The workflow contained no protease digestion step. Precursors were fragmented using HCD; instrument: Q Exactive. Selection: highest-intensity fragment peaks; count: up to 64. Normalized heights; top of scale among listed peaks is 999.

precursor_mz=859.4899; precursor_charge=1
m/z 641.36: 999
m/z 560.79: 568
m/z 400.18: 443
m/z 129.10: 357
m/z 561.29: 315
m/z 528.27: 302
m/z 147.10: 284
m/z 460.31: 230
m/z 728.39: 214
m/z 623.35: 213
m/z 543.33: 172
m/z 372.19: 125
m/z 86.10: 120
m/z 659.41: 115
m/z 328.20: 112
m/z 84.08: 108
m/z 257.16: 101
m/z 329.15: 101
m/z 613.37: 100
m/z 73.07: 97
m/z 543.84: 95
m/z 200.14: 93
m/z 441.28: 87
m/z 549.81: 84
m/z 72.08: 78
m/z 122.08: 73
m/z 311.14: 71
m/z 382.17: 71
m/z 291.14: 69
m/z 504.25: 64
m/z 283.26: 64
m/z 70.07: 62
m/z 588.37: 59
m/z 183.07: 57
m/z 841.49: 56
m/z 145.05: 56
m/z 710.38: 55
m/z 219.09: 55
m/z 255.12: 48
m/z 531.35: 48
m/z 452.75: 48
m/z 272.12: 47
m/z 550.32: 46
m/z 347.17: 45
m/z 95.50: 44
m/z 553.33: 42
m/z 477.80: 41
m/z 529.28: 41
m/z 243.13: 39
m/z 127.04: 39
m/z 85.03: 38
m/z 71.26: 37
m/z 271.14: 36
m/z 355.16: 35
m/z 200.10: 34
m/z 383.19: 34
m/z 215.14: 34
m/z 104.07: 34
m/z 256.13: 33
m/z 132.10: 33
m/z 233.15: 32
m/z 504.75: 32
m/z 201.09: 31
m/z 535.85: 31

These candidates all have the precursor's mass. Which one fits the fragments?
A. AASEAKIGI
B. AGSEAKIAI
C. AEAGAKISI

Choose C, AEAGAKISI.

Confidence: confident, 99%
Ions assigned:
641.36	b7+
400.18	b5+
528.27	b6+
460.31	y4+
728.39	b8+
623.35	b7-H2O+
372.19	a5+
86.10	imm. L/I
659.41	y7+
328.20	internal AGAK
84.08	imm. K-NH3
257.16	internal GAK
329.15	b4+
613.37	a7+
200.14	internal AK
311.14	b4-H2O+
382.17	b5-H2O+
588.37	y6+
710.38	b8-H2O+
531.35	y5+
272.12	b3+
200.10	internal AGA
132.10	y1+
201.09	b2+